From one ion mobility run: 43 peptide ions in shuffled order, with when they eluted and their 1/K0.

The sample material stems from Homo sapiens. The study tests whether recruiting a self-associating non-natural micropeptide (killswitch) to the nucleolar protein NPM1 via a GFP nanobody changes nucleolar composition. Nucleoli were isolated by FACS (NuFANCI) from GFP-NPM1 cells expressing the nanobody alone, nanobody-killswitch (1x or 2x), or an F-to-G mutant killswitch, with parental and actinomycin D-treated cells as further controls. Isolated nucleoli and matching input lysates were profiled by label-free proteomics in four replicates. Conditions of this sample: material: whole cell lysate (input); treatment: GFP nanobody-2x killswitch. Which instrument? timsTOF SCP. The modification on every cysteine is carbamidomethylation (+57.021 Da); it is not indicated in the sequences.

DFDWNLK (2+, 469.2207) RT 37.7 min; 1/K0 = 0.802
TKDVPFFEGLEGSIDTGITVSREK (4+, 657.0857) RT 48.6 min; 1/K0 = 0.916
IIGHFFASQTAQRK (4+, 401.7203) RT 23.6 min; 1/K0 = 0.740
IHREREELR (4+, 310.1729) RT 10.6 min; 1/K0 = 0.646
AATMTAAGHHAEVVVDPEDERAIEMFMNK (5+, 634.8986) RT 42.0 min; 1/K0 = 0.891
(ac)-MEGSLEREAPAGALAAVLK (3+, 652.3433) RT 52.5 min; 1/K0 = 0.959
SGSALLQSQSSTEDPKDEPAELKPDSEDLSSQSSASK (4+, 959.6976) RT 29.0 min; 1/K0 = 1.062
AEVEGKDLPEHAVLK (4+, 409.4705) RT 22.0 min; 1/K0 = 0.742
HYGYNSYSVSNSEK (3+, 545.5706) RT 16.1 min; 1/K0 = 0.865
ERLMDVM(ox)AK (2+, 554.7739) RT 25.2 min; 1/K0 = 0.882
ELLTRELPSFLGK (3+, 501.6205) RT 44.1 min; 1/K0 = 0.807
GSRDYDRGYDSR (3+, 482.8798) RT 11.2 min; 1/K0 = 0.781
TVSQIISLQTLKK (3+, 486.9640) RT 35.8 min; 1/K0 = 0.805
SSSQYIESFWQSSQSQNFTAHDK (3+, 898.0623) RT 40.9 min; 1/K0 = 1.019
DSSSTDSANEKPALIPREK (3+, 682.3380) RT 18.7 min; 1/K0 = 0.937
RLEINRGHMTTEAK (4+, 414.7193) RT 13.7 min; 1/K0 = 0.777
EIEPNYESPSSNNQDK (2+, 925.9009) RT 17.4 min; 1/K0 = 1.080
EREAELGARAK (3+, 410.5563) RT 11.0 min; 1/K0 = 0.726
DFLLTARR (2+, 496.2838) RT 28.2 min; 1/K0 = 0.853
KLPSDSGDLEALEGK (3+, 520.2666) RT 29.4 min; 1/K0 = 0.802
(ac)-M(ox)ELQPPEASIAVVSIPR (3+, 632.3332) RT 50.6 min; 1/K0 = 0.926
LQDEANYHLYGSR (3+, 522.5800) RT 21.8 min; 1/K0 = 0.853
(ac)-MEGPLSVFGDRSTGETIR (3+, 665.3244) RT 50.0 min; 1/K0 = 0.929
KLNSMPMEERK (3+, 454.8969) RT 13.9 min; 1/K0 = 0.730
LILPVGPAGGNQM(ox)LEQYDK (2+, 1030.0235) RT 47.1 min; 1/K0 = 1.214
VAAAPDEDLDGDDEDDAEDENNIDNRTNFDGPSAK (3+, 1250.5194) RT 29.1 min; 1/K0 = 1.106
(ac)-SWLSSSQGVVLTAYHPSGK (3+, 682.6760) RT 47.3 min; 1/K0 = 0.959
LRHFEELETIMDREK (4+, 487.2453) RT 33.6 min; 1/K0 = 0.785
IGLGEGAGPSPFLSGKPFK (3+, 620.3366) RT 42.2 min; 1/K0 = 0.900
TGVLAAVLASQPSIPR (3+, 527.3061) RT 48.2 min; 1/K0 = 0.876
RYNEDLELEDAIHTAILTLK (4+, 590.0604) RT 56.3 min; 1/K0 = 0.812
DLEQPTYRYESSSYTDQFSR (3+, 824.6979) RT 31.4 min; 1/K0 = 0.938
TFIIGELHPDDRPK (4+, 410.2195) RT 32.6 min; 1/K0 = 0.723
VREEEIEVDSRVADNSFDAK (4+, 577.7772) RT 27.9 min; 1/K0 = 0.846
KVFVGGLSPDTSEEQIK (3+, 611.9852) RT 30.4 min; 1/K0 = 0.854
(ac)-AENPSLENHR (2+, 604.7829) RT 14.8 min; 1/K0 = 0.904
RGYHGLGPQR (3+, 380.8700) RT 11.8 min; 1/K0 = 0.713
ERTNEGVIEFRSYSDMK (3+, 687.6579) RT 28.7 min; 1/K0 = 0.952
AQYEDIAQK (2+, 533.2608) RT 15.5 min; 1/K0 = 0.858
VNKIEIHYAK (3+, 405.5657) RT 16.8 min; 1/K0 = 0.704
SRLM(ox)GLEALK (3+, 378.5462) RT 31.1 min; 1/K0 = 0.754
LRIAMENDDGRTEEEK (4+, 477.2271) RT 18.7 min; 1/K0 = 0.778
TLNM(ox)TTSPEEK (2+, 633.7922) RT 18.6 min; 1/K0 = 0.912